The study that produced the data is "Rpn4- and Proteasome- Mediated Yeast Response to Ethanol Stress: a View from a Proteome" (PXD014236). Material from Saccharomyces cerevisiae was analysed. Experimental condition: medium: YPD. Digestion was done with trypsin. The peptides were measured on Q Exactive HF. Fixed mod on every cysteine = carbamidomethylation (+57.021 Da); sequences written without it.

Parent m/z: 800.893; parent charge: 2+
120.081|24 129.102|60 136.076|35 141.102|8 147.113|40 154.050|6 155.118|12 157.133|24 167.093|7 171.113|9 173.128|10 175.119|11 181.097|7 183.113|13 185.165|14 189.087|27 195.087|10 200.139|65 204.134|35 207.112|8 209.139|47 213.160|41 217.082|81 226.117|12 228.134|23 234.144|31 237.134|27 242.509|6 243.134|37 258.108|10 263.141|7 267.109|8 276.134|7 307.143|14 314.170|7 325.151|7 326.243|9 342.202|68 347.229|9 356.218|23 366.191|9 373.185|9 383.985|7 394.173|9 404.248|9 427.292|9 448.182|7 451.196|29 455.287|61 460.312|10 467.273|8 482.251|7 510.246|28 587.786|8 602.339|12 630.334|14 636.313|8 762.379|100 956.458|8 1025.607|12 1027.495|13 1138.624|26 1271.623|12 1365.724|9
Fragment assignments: [(120.081, "imm F"), (129.102, "y1-H2O"), (147.113, "y1"), (189.087, "a2"), (217.082, "b2"), (276.134, "int. FAG"), (307.143, "y2"), (373.185, "int. PFAG"), (394.173, "y3"), (451.196, "y4"), (510.246, "b10-H2O++"), (587.786, "y11++"), (636.313, "y12++"), (762.379, "y7"), (956.458, "y9"), (1027.495, "y10"), (1271.623, "y12")]
Peptide call: SELPFAGHPTIGSCK
Assignment confidence: near certain, 99%
Bonds covered: 10 of 14 | Precursor neutral mass: 1599.771 Da